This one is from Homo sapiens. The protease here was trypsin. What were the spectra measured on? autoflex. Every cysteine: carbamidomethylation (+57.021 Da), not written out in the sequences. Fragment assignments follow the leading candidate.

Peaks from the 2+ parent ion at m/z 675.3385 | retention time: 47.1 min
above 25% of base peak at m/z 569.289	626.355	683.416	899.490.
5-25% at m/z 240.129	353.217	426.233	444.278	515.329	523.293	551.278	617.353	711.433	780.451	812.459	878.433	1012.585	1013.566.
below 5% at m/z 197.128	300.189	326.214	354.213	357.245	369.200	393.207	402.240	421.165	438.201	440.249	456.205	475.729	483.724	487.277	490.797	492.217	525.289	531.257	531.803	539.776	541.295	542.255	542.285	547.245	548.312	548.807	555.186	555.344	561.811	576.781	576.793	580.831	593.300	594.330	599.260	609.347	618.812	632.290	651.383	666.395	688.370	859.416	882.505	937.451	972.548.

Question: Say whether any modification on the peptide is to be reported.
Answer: Yes, the peptide has phosphorylation on S2.

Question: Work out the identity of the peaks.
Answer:
b4-H3PO4	353.217
y3	402.240
b5-H3PO4	440.249
y4	515.329
b6-H3PO4	569.289
precursor-H3PO4(2+)	626.355
y6-NH3	666.395
y6	683.416
y7	812.459
y8	899.490

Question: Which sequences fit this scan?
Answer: GS[Phospho]LLSEPAIQVR
Estimated confidence: 0.99
Not ruled out: none found